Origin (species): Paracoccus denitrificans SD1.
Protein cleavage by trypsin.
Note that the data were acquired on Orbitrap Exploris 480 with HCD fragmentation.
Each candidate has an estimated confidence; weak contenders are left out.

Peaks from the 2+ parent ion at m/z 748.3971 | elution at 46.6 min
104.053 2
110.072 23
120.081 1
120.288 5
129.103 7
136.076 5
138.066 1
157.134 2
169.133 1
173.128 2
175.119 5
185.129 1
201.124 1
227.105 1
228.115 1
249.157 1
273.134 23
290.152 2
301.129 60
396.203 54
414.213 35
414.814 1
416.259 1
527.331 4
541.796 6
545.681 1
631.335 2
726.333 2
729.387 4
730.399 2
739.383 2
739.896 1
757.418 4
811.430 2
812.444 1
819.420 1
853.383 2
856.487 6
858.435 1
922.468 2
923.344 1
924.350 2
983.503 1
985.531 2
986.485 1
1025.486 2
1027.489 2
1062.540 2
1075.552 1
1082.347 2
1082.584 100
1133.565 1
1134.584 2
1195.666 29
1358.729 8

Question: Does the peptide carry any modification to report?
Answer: No reportable modification.

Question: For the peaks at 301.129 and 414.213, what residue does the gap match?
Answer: They sit 113.084 apart, and that matches leucine or isoleucine (L/I) (residue mass 113.084).

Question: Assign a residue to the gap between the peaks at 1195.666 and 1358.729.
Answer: The two peaks differ by 163.063; this matches tyrosine (Y), residue mass 163.063.

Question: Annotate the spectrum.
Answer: 110.072: immonium H, 136.076: immonium Y, 173.128: internal VT-28, 201.124: internal VT, 227.105: internal PE, 273.134: a2, 301.129: b2, 396.203: b3-18, 414.213: b3, 527.331: y5, 541.796: y10^2, 739.383: b6, 757.418: y7, 856.487: y8, 985.531: y9, 1082.584: y10, 1195.666: y11, 1358.729: y12

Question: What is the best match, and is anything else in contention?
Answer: HYIPEVTEVRPVG [high]